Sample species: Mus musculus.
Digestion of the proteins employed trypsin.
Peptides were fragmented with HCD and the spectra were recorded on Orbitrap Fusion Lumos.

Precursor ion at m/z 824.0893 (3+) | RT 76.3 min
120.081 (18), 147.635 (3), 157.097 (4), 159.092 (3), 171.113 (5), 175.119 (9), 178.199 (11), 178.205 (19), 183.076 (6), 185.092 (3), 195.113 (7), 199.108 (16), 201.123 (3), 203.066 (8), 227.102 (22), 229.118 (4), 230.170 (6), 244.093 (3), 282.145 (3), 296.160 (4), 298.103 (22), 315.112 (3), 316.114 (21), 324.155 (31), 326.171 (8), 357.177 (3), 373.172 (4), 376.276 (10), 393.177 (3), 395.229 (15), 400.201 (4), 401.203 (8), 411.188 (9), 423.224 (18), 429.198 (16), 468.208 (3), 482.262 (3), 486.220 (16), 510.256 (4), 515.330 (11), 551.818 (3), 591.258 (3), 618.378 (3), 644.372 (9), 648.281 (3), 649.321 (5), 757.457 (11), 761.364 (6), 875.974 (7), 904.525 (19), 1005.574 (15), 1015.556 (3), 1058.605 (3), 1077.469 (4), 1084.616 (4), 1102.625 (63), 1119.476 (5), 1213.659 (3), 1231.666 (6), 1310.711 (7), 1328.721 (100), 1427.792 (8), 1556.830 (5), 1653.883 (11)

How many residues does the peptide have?
Number of residues: 22.

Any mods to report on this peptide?
Yes, report acetylation on the N-terminus.

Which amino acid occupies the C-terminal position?
Arginine, i.e. R.

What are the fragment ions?
Imm-F (120.081), int. SP-CO (157.097), int. LG (171.113), y1 (175.119), b2-H2O (183.076), int. SP (185.092), int. PP (195.113), int. PT (199.108), int. DL-CO (201.123), int. SD (203.066), int. PE (227.102), int. DL (229.118), int. EN (244.093), int. SPP (282.145), b3-H2O (298.103), b3 (316.114), int. PPE (324.155), int. PEV (326.171), int. LEN (357.177), int. SDLG (373.172), a4 (401.203), b4-H2O (411.188), int. PPEV (423.224), b4 (429.198), b5-H2O (468.208), b5 (486.220), y4 (515.330), y9²⁺ (551.818), y5 (644.372), int. PPEVPE (649.321), y6 (757.457), y15²⁺ (875.974), y7 (904.525), y8 (1005.574), y9-H2O (1084.616), y9 (1102.625), y10-H2O (1213.659), y10 (1231.666), y11-H2O (1310.711), y11 (1328.721), y12 (1427.792), y13 (1556.830), y14 (1653.883)

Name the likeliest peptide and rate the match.
[Acetyl]-ASDLGFSPPEVPEPTFLENLLR, probability 0.99

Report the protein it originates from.
Protein MANBAL (Manbal, Q9D8X0), residues 2 to 23.

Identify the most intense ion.
You are looking at y11 at m/z 1328.721, which corresponds to the last 11 residues (PEPTFLENLLR), charge 1+.